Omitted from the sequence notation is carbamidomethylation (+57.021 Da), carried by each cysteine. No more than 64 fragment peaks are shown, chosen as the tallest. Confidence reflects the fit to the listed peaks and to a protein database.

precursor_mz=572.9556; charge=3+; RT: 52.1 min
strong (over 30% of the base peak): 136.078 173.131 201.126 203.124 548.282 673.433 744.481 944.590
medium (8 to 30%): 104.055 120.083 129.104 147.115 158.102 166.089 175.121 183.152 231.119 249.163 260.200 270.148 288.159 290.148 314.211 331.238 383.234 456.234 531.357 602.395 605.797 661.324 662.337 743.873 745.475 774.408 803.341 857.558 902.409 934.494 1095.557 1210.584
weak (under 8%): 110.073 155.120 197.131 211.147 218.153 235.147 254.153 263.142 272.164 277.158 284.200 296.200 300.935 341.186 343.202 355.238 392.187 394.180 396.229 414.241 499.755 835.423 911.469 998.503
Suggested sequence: MVYIDPSHLELEDR (almost certain, 99%)
Molecular formula: C75H117N19O25S
Theoretical neutral mass: 1715.8189 Da
Mass error: +15.2 ppm
Bond coverage: 10 of 13
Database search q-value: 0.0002
From protein: Small ribosomal subunit protein uS5 (rpsE, A0AAW9JV27)
Position in protein: 1-14
Precursor neutral mass: 1715.845 Da
Order taken from the database: M1-V2, E10-E12
Identified fragments: 104.055 -> imm(M); 110.073 -> imm(H); 136.078 -> imm(Y); 175.121 -> y1; 203.124 -> a2; 231.119 -> b2; 290.148 -> y2; 392.187 -> internal YID; 394.180 -> b3; 456.234 -> y7²⁺; 499.755 -> y8²⁺; 548.282 -> y9²⁺; 605.797 -> y10²⁺; 661.324 -> y5; 662.337 -> y11²⁺; 743.873 -> y12²⁺; 774.408 -> y6; 911.469 -> y7; 998.503 -> y8; 1095.557 -> y9; 1210.584 -> y10
Apparently also in the isolation window: SLSIAAASIIAK (2+, m/z 572.86): 147.115 -> y1; 201.126 -> b2; 218.153 -> y2; 288.159 -> b3; 331.238 -> y3; 531.357 -> y5; 602.395 -> y6; 673.433 -> y7; 857.558 -> y9; 944.590 -> y10

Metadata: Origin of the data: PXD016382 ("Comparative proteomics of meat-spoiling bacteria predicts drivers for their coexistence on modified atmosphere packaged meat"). Sample conditions: material: bacterial cells; medium: meat simulation medium; time: exponential growth phase. Protein digestion was performed with trypsin. Acquired on Q Exactive HF-X with HCD.